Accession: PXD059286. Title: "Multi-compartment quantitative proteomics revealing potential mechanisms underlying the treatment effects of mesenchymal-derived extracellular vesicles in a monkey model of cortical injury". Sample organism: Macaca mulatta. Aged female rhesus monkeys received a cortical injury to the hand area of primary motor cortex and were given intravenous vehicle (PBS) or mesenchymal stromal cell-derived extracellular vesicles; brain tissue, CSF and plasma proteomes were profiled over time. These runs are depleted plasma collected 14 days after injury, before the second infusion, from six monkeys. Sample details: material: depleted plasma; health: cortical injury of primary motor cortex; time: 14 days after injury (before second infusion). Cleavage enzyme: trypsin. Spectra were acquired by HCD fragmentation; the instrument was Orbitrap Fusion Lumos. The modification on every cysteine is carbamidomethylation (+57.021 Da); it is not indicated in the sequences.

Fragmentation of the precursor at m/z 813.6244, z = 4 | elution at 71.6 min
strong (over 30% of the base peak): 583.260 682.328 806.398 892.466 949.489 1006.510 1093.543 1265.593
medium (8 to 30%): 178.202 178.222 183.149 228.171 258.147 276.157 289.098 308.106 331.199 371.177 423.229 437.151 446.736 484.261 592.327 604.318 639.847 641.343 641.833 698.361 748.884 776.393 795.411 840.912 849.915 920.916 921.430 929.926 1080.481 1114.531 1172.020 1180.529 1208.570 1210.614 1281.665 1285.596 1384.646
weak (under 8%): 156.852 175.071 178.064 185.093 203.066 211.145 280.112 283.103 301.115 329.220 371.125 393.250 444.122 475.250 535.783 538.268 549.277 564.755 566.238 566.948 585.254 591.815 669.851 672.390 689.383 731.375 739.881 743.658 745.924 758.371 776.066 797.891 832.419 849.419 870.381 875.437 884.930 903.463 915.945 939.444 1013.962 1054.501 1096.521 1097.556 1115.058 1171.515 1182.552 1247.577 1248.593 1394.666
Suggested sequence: VKTTELCAGHLAGGTDSCQGDSGGPLVCFEK
ID confidence: 0.99
Mods: only the fixed ones; Precursor error: -0.2 ppm; Matched intensity: 70%; Backbone bonds with an ion: 23 of 30; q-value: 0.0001; Order not fixed by the main ion series: V1-K2, T4-L6, C7-A8, G9-H10, L11-A12, E30-K31
Assigned peaks: 276.157 (y2) | 423.229 (y3) | 583.260 (y4) | 682.328 (y5) | 795.411 (y6) | 892.466 (y7) | 446.736 (y7++) | 949.489 (y8) | 475.250 (y8++) | 1006.510 (y9) | 1093.543 (y10) | 1208.570 (y11) | 1265.593 (y12) | 228.171 (b2) | 329.220 (b3) | 672.390 (b6) | 903.463 (b8) | 1097.556 (b10) | 549.277 (b10++) | 1281.665 (b12) | 641.343 (b12++) | 669.851 (b13++) | 698.361 (b14++) | 748.884 (b15++) | 806.398 (b16++) | 849.915 (b17++) | 566.948 (b17+++) | 929.926 (b18++) | 1180.529 (b24++) | 1285.596 (b26++) | 258.147 (y2-H2O) | 566.238 (y4-NH3) | 875.437 (y7-NH3) | 538.268 (y10-H2O++) | 1247.577 (y12-H2O) | 211.145 (b2-NH3) | 739.881 (b15-H2O++) | 797.891 (b16-NH3++) | 840.912 (b17-H2O++) | 920.916 (b18-H2O++) | 1013.962 (b20-NH3++) | 1171.515 (b24-H2O++) | 1172.020 (b24-NH3++) | 175.071 (internal-DS-CO) | 203.066 (internal-DS) | 280.112 (internal-CF-CO) | 289.098 (internal-CQ) | 301.115 (internal-QGD) | 308.106 (internal-CF) | 331.199 (internal-KTT) | 437.151 (internal-CFE)